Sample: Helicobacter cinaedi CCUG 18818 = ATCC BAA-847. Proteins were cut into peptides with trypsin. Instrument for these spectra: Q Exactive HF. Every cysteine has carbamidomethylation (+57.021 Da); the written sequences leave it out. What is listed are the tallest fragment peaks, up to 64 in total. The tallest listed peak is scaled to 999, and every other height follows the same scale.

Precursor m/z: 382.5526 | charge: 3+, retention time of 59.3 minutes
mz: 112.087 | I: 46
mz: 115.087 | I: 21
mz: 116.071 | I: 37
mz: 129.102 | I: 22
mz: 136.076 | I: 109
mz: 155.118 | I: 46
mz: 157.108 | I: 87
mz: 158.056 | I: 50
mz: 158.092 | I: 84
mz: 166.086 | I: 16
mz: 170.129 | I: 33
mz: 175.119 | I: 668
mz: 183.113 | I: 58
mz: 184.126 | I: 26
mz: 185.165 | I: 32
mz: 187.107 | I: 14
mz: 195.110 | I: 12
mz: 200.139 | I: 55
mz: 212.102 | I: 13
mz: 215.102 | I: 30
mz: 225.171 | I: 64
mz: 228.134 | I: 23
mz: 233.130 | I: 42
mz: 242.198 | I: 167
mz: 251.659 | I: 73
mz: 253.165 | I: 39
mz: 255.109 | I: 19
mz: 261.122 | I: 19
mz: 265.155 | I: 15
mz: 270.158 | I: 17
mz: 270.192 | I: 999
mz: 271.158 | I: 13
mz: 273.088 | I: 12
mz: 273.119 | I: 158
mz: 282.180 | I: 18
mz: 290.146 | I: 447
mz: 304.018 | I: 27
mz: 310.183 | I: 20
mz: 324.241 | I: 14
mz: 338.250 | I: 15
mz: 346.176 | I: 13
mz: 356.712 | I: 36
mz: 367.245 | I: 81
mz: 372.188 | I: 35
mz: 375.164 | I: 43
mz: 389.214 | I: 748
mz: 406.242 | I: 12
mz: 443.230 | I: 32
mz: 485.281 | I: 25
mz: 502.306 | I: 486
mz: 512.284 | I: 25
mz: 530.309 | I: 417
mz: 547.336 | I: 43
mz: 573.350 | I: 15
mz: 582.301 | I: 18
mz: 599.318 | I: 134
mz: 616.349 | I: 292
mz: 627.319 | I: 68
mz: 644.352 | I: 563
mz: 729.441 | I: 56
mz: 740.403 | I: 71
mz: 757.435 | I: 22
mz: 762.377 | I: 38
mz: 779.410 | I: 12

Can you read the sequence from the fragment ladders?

The precursor has m/z 382.5526 and charge 3+, which gives a neutral mass of 1144.636 Da.

y-ion ladder, read starting at the C-terminus, from H2O plus a proton (19.018):
y1 175.119: +156.101 = R
y2 290.146: +115.027 = D
y3 389.214: +99.068 = V
y(n) 779.410: +390.196 = a gap that this step does not resolve
MH+ exceeds the last y ion by 366.23, corresponding to a gap that this step does not resolve

b ions read from the N-terminal end; the starting point is a proton (1.007):
b2 270.192: +269.185 = a gap that fits L/I + R (order open)
b3 367.245: +97.053 = P
b4 530.309: +163.064 = Y
b5 644.352: +114.043 = N
b6 757.435: +113.083 = L/I
MH+ minus water minus the last b ion: 370.20 = a gap that this step does not resolve

These steps get as far as [gap 269.185]PYNLVDR, leaving the gaps open. Any L could be I.

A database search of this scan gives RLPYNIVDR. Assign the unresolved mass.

RL weighs 269.185, for the gap of 269.185.
Total: 1144.635 Da calculated, 1144.636 Da from the precursor.

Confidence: 99%
Fragment matches: 112.087 is immonium R-NH3, 136.076 is immonium Y, 157.108 is y1-H2O+, 158.092 is y1-NH3+, 175.119 is y1+, 184.126 is b3++, 187.107 is internal VD-CO, 195.110 is y3++, 200.139 is internal NI-CO, 215.102 is internal VD, 228.134 is internal NI, 233.130 is internal PY-CO, 242.198 is a2+, 253.165 is b2-NH3+, 261.122 is internal PY, 270.192 is b2+, 273.119 is y2-NH3+, 290.146 is y2+, 367.245 is b3+, 372.188 is y3-NH3+, 375.164 is internal PYN, 389.214 is y3+, 530.309 is b4+, 599.318 is y5-NH3+, 627.319 is b5-NH3+, 644.352 is b5+, 729.441 is a6+, 740.403 is b6-NH3+, 757.435 is b6+, 762.377 is y6-NH3+, 779.410 is y6+